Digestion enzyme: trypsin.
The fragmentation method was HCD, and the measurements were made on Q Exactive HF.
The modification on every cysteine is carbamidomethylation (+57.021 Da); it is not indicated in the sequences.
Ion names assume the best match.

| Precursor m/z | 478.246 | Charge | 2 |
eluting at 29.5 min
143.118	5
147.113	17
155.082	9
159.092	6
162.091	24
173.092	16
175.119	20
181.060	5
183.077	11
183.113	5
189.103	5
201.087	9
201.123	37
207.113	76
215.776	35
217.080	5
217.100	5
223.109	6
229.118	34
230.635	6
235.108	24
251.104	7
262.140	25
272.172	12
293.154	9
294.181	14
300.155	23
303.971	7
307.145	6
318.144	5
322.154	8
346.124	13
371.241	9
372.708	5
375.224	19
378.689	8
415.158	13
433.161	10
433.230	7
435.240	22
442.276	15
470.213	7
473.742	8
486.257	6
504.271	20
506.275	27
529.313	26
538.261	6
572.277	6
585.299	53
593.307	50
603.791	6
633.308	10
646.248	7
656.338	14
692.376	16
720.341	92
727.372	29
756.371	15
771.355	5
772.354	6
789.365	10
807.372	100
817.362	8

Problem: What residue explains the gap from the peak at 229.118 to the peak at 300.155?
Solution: The gap equals 71.037 and corresponds to alanine (A), which has a residue mass of 71.037.

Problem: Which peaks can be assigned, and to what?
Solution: 175.119 [y1 +R] | 272.172 [y2 +P] | 585.299 [y5 +PSE] | 293.154 [y5++] | 656.338 [y6 +A] | 727.372 [y7 +A] | 229.118 [b2 +DL] | 300.155 [b3 +A] | 201.123 [a2]

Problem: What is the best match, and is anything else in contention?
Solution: DLAAPSEPR, 99%
Looks chimeric with: FSSEELDK (2+, m/z 477.72): 147.113 [y1] | 235.108 [b2] | 262.140 [y2] | 375.224 [y3] | 633.308 [y5] | 720.341 [y6] | 807.372 [y7]